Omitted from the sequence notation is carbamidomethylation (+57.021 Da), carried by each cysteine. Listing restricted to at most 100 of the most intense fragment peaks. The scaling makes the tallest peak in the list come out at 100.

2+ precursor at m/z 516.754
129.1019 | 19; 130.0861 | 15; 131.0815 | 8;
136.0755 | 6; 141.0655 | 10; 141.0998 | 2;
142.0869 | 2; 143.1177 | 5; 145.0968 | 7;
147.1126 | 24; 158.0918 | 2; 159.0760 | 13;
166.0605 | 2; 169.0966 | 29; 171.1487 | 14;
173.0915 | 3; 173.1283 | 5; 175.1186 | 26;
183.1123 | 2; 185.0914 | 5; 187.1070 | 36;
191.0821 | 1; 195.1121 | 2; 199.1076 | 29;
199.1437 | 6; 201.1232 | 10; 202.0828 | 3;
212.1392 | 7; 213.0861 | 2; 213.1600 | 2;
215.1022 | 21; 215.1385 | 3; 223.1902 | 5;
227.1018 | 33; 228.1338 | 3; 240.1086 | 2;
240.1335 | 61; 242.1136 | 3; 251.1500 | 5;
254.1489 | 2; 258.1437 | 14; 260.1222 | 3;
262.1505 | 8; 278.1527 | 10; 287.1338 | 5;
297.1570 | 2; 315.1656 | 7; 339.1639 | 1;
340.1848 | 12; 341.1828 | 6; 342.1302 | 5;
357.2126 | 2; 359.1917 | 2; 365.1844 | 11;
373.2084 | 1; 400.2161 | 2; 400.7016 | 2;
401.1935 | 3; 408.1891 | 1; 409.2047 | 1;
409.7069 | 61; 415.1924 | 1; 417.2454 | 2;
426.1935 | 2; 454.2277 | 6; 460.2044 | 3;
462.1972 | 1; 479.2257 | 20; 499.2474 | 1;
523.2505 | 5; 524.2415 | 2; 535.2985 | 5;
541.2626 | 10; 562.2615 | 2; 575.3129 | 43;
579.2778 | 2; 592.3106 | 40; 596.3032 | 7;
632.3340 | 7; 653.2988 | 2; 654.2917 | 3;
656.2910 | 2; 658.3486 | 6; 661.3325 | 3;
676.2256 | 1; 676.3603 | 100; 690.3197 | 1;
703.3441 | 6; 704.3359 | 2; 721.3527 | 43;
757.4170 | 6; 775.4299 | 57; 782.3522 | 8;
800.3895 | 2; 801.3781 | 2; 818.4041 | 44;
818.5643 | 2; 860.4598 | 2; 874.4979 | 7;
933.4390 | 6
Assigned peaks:
ion	m/z
y1-H2O	129.1019
y1-NH3	130.0861
y1	147.1126
a2	187.1070
b2	215.1022
y2	278.1527
int LNS-H2O	297.1570
int LNS	315.1656
int PEL	340.1848
int DPE	342.1302
y3	365.1844
y7-H2O²⁺	400.7016
y7-NH3²⁺	401.1935
y7²⁺	409.7069
int PELN	454.2277
y4-NH3	462.1972
y4	479.2257
int PELNS	541.2626
y5	592.3106
y6-H2O	703.3441
y6	721.3527
y7-H2O	800.3895
y7-NH3	801.3781
y7	818.4041
y8	933.4390
Ranking:
- VDPELNSMK, 99%
Mods: none; Theoretical neutral mass: 1031.4957 Da; Intensity explained: 39%; Backbone bonds with an ion: 8 of 8; Protein match: Beta-gamma crystallin domain containing 3 (Crybg3, A0A338P6N4); Protein positions: 1557-1565

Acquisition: Taxonomy: Mus musculus. Recorded for this sample: material: male germ cells; time: round spermatids; fraction: fraction 1. Proteins were cut into peptides with trypsin. Note that the data were acquired on Q Exactive HF with HCD fragmentation.